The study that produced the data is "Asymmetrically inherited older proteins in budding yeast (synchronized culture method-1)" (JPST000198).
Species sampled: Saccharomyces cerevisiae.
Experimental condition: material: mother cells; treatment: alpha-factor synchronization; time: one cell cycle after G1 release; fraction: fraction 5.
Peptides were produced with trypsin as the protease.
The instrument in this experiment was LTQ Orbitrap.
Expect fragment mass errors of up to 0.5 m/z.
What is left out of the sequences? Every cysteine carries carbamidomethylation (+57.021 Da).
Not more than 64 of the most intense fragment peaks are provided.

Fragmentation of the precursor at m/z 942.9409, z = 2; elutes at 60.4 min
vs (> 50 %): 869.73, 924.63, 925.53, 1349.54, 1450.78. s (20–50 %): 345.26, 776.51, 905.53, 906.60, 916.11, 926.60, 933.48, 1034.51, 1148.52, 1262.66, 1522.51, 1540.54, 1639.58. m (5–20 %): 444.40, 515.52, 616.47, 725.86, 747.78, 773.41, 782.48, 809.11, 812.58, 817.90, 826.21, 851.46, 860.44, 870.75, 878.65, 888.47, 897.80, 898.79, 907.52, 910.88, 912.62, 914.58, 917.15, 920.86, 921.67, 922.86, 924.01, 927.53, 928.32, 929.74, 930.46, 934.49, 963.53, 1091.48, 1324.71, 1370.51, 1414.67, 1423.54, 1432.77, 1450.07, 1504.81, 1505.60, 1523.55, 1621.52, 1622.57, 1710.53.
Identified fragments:
mz,ion
345.26,y3
444.40,y4
515.52,y5
616.47,y6
725.86,y13++
773.41,y14-H2O++
776.51,y7
782.48,y14++
809.11,y15-H2O++
817.90,y15++
851.46,b8
888.47,y8-NH3
905.53,y8
906.60,y8 isotope
963.53,b9-NH3
1034.51,y9
1091.48,b10-H2O
1148.52,y10
1262.66,y11
1349.54,y12
1370.51,b12
1423.54,b13-H2O
1432.77,y13-H2O
1450.78,y13
1540.54,b14
1639.58,b15
Putative peptide: YSALTSNNEECTAVVAR (confident)
Modifications: only the fixed ones
Chemical formula: C77H125N23O30S
Theoretical neutral mass: 1883.8683 Da
Error: -0.6 ppm
Observed mass: 1883.867 Da
Residues the ladder does not order: Y1-S2, A16-R17